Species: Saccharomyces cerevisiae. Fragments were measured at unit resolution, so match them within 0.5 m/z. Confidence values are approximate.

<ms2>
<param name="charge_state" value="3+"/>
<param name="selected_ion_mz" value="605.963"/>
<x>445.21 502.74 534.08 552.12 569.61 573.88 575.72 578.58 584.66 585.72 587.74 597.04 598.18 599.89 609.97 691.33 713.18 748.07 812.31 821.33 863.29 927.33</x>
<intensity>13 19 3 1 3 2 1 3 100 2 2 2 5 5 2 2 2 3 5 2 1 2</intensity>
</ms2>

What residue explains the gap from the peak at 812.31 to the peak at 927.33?
Gap: 115.02 | Match: aspartate (D) | Residue mass: 115.03

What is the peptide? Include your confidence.
[TMT6plex]-RAESTDDVDYIM[Oxidation]R [99%]

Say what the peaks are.
445.21 b6++, 502.74 b7++, 598.18 y4, 599.89 precursor-H2O+++, 691.33 b10++, 748.07 b11++, 812.31 y6, 927.33 y7

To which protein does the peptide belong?
Carbamoyl phosphate synthase arginine-specific large chain (CPA2, P03965), residues 1048 to 1060.